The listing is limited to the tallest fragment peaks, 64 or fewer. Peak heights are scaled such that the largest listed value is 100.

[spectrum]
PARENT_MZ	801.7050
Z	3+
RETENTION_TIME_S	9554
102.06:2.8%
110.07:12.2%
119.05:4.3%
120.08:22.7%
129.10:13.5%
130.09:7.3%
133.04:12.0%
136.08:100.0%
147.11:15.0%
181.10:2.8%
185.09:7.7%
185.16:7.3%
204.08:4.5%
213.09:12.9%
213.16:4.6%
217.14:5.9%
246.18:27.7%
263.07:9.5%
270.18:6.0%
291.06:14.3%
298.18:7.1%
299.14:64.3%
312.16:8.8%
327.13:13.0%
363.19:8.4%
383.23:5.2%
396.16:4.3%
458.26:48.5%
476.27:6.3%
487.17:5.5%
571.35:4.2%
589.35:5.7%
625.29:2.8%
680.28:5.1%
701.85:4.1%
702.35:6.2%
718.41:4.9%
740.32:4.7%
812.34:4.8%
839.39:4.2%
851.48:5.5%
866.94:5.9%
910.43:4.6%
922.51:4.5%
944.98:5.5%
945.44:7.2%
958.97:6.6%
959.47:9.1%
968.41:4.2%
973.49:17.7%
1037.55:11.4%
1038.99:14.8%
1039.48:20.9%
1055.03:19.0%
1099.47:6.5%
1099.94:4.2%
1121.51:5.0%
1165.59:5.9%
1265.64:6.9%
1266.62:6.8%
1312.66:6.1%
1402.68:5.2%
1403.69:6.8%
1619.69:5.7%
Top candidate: YYC[+57.0215]ANETVHGVEFDFIPDVK
Est. probability: 90%
Next best: n/a
Modified residues: carbamidomethylation on C3
Molecular formula: C110H155N25O34S
Monoisotopic mass: 2402.0889 Da
Mass error: +1.8 ppm
Share of listed intensity explained: 64%
Cleavages seen: 9 of 19
Protein's organism: Homo sapiens
Ion assignments: 147.11 y1; 246.18 y2; 458.26 y4; 571.35 y5; 718.41 y6; 1265.64 y11; 701.85 y12^2; 958.97 y17^2; 1038.99 y18^2; 327.13 b2; 487.17 b3; 129.10 y1-H2O; 130.09 y1-NH3; 299.14 a2; 185.09 internal PD-CO; 213.09 internal PD; 312.16 internal PDV; 102.06 immonium E; 110.07 immonium H; 120.08 immonium F; 133.04 immonium C(cam); 136.08 immonium Y; 702.35 y12^2 isotope; 959.47 y17^2 isotope; 1039.48 y18^2 isotope

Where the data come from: Biological source: Homo sapiens. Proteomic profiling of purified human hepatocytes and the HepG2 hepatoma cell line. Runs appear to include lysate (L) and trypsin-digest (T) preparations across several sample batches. Recorded for this sample: method: Q Exactive, LC-MS/MS. Peptides were fragmented with HCD.